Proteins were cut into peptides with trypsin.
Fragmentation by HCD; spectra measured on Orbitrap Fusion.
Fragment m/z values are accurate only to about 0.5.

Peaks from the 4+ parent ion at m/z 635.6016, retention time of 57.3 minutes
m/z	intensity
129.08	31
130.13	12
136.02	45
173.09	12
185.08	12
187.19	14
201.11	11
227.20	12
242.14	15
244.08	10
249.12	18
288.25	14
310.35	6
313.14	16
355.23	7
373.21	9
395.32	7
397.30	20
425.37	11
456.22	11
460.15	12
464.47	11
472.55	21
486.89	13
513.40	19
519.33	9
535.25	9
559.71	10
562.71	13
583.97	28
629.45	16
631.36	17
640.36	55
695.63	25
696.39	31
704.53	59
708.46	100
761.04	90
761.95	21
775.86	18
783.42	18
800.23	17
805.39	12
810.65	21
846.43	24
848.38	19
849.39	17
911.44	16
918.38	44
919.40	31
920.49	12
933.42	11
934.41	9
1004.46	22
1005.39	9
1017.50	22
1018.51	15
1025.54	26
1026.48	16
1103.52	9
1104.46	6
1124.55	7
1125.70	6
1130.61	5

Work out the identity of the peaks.
y(1)-H2O (129.08), b(2) (185.08), y(7)(2+) (395.32), b(4) (456.22), b(9)(2+) (513.40), p-H2O(4+) (631.36), y(20)(3+) (695.63), y(14)(2+) (708.46), b(7) (783.42), y(8) (846.43), b(8) (911.44), y(9) (933.42), y(10) (1004.46), y(10)+i (1005.39), b(9) (1025.54), b(9)+i (1026.48), y(11) (1103.52), y(11)+i (1104.46), b(10) (1124.55), b(10)+i (1125.70)

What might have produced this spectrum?
ALDRITLQNVPSQVASGLNAGMRK 99%